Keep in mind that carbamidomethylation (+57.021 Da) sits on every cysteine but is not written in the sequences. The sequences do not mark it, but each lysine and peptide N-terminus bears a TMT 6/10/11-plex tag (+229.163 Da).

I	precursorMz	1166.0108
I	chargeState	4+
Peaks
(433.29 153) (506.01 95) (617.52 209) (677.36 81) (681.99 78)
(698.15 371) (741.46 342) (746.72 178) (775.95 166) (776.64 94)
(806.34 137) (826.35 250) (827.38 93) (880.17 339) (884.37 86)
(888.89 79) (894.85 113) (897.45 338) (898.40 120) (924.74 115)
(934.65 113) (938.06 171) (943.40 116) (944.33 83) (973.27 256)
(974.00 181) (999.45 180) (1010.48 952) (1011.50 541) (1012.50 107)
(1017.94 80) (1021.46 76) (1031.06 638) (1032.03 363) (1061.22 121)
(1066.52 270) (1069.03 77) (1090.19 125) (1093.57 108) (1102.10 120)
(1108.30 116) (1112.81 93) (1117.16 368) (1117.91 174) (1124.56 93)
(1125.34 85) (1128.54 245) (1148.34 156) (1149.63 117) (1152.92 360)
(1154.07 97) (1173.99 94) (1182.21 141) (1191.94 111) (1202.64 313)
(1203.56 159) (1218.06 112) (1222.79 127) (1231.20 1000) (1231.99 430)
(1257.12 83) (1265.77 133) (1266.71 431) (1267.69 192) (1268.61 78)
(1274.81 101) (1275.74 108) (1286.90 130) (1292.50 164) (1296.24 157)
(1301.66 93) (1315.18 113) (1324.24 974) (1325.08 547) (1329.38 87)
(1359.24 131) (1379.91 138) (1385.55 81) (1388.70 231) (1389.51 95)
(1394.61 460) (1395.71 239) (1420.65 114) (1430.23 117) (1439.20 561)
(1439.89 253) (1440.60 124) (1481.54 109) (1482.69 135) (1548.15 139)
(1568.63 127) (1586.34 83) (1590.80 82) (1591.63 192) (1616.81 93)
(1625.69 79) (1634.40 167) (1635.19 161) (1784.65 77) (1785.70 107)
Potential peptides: {"FTGYQAIQQQSSSETEGEGGNTADASS(ph)EEEGDRVEEDGK": "60%", "FTGYQAIQQQSSSETEGEGGNTADAS(ph)SEEEGDRVEEDGK": "40%"}
The doubt is over which residue is modified.
Protein: Hepatoma-derived growth factor-related protein 3 (HDGFL3, Q9Y3E1)
Organism: Homo sapiens
Precursor neutral mass: 4660.014 Da
What each peak is (best match):
* 1231.20 = y(21)^2+
* 1324.24 = y(23)^2+
* 1010.48 = b(7)
* 1031.06 = y(16)^2+
* 1439.20 = y(25)^2+
* 1011.50 = b(7) 13C
* 1394.61 = b(10)
* 1266.71 = b(9)
* 1117.16 = y(18)^2+
* 741.46 = b(11)^2+
* 897.45 = b(6)
* 1202.64 = y(20)^2+
* 1066.52 = y(17)^2+
* 826.35 = b(5)
* 1395.71 = b(10) 13C
* 1388.70 = y(24)^2+
* 1267.69 = b(9) 13C
* 938.06 = y(14)^2+
* 1634.40 = y(29)^2+
* 433.29 = y(2)
* 1182.21 = y(21)-H3PO4^2+
* 806.34 = y(5)
* 1265.77 = b(22)^2+
* 1568.63 = b(12)
* 898.40 = b(6) 13C
* 1173.99 = y(19)^2+
* 827.38 = b(5) 13C
* 1590.80 = y(28)^2+
* 677.36 = y(4)
* 888.89 = y(14)-H3PO4^2+
* 681.99 = y(10)^2+
* 1784.65 = b(14)

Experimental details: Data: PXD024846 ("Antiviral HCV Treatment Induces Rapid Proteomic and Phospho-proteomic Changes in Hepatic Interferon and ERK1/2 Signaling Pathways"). Origin (species): Homo sapiens. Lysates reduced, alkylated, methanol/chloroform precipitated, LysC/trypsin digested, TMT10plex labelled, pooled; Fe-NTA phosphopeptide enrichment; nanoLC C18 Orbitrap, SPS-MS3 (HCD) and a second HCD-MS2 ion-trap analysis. Sample details: material: liver biopsy; clinical group: chronic hepatitis C virus infection; treatment: before and after direct-acting antiviral therapy mixed in TMT plex. MS/MS acquired on Orbitrap Fusion. Fragment tolerance: 0.5 m/z.